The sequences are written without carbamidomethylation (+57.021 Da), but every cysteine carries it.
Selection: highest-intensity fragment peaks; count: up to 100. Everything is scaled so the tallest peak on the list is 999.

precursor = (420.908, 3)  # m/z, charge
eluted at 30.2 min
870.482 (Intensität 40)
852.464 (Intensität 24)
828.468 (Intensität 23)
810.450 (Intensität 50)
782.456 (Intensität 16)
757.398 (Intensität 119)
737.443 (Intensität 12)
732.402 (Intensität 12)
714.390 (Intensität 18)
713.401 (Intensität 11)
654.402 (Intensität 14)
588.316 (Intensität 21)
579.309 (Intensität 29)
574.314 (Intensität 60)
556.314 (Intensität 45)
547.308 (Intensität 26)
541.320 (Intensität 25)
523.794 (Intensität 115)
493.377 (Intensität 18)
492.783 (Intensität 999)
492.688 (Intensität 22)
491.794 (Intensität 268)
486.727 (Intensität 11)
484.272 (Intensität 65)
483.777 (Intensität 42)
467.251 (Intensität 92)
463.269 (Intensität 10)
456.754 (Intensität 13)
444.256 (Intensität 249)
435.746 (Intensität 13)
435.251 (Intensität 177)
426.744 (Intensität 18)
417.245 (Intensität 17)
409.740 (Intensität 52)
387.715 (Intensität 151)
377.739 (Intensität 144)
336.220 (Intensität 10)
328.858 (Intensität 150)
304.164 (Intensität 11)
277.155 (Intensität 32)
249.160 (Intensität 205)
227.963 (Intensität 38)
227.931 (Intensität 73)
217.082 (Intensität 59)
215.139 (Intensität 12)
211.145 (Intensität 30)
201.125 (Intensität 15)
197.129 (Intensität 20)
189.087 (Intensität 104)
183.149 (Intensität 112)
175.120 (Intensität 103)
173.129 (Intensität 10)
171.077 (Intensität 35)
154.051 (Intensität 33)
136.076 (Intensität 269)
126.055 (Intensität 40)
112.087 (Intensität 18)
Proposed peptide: LYPISNRIER
Assignment confidence: 99%
Next best: none
Molecular formula: C56H93N17O16
Intensity explained: 65%
Cleavages seen: 6 of 9
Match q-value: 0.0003
Protein: unspecific monooxygenase (GW7_11695, G5B8B0)
Protein positions: 446-455
Organism: Heterocephalus glaber
Measured neutral mass: 1259.702 Da
Peak annotations: 112.087 = imm(R-NH3); 136.076 = imm(Y); 173.129 = int(IS-CO); 175.120 = y1; 183.149 = int(PI-CO); 201.125 = int(IS); 211.145 = int(PI); 249.160 = a2; 277.155 = b2; 304.164 = y2; 328.858 = y8 3+; 387.715 = y6 2+; 417.245 = y3; 435.251 = y7-H2O 2+; 435.746 = y7-NH3 2+; 444.256 = y7 2+; 483.777 = y8-H2O 2+; 484.272 = y8-NH3 2+; 492.783 = y8 2+; 556.314 = b5-H2O; 757.398 = y6-NH3; 870.482 = y7-NH3

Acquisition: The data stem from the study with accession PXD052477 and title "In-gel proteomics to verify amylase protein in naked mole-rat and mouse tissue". The study covers Mus musculus and Heterocephalus glaber. Sample conditions: extract: in-gel tryptic digest. Digestion: trypsin. The spectra come from Orbitrap Exploris 480, and fragmentation was by HCD.